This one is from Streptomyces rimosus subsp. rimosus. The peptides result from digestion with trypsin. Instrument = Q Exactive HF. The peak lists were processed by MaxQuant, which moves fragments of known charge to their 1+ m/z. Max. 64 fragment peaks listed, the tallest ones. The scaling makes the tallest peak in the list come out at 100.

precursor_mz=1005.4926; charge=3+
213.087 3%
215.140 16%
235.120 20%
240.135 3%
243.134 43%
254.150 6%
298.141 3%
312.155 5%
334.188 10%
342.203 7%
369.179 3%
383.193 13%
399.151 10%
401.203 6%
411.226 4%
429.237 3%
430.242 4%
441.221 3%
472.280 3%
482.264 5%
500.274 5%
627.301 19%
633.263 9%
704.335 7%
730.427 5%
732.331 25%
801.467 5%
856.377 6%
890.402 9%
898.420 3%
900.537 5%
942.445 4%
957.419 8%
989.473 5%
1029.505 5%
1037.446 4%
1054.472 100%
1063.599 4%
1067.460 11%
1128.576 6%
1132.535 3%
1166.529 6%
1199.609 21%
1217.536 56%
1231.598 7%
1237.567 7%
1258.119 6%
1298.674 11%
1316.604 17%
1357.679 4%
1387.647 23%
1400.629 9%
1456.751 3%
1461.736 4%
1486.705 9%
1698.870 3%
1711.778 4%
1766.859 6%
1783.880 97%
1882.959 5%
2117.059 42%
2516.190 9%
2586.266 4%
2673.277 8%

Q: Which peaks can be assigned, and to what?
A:
m/z 441.221: y3
m/z 627.301: y4
m/z 856.377: y6
m/z 957.419: y7
m/z 1054.472: y8
m/z 1217.536: y9
m/z 1316.604: y10
m/z 1387.647: y11
m/z 1486.705: y12
m/z 1783.880: y15
m/z 1882.959: y16
m/z 2117.059: y18
m/z 2673.277: y24
m/z 243.134: b2
m/z 342.203: b3
m/z 429.237: b4
m/z 500.274: b5
m/z 898.420: b9
m/z 1132.535: b11
m/z 1231.598: b12
m/z 1698.870: b17
m/z 1037.446: y8-NH3
m/z 1766.859: y15-NH3
m/z 411.226: b4-H2O
m/z 482.264: b5-H2O
m/z 215.140: a2
m/z 472.280: a5
m/z 213.087: int(PD)
m/z 235.120: int(PH)
m/z 334.188: int(PHV)
m/z 399.151: int(PDAD)
m/z 633.263: int(PDADPH)

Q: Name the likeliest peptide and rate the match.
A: LEVSAPDADPHVPSLVAVYPTNDWHER 99%

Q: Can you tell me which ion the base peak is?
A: The m/z 1054.472 peak is y8, meaning the last 8 residues (PTNDWHER), charge 1+.